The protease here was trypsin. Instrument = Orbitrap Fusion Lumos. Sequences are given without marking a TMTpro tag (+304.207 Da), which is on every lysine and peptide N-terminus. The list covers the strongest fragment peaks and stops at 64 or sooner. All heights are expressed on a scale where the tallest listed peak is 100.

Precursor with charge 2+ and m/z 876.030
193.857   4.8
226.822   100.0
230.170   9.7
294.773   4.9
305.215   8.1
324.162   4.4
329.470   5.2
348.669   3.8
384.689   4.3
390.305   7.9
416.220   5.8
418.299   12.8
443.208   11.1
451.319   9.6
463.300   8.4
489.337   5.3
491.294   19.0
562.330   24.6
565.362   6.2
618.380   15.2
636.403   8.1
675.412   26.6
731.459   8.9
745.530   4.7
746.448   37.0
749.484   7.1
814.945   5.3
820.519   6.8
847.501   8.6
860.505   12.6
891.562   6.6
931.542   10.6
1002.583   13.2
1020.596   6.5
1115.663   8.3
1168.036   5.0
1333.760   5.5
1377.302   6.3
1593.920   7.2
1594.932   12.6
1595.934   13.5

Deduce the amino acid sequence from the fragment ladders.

With m/z 876.030 and charge 2+, the precursor has a neutral mass of 1750.045 Da.

Start at 19.018 (water plus a proton) and follow the y series from the C-terminus:
y1 451.319: +432.301 = K(+304.21)
y2 565.362: +114.043 = N
y3 636.403: +71.041 = A
y4 749.484: +113.081 = L/I
y5 820.519: +71.035 = A
y6 891.562: +71.043 = A
y7 1020.596: +129.034 = E
y ion 1333.760: +313.164 = unidentified residues
Remaining mass between the last y ion and MH+: 417.29 = L/I with the terminal +304.21

Here is the b series, read from the N-terminus and starting from a proton (1.007):
b1 418.299: +417.292 = L/I with the terminal +304.21
b2 489.337: +71.038 = A
b3 618.380: +129.043 = E
b4 731.459: +113.079 = L/I
b5 860.505: +129.046 = E
b6 931.542: +71.037 = A
b7 1002.583: +71.041 = A
b8 1115.663: +113.080 = L/I
Whole peptide (MH+, less water) minus the last b ion: 617.38 = unidentified residues

The peptide matched here is IAELEAALANK; its mass is calculated as 1750.049 Da. Telling L from I takes more than these masses.

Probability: 0.99
Marked peaks: tag ion = 305.215, a1+ = 390.305, b1+ = 418.299, y1+ = 451.319, b2+ = 489.337, y2+ = 565.362, b3+ = 618.380, y3+ = 636.403, b4+ = 731.459, y4+ = 749.484, y5+ = 820.519, b5+ = 860.505, y6+ = 891.562, b6+ = 931.542, b7+ = 1002.583, y7+ = 1020.596, b8+ = 1115.663, y10+ = 1333.760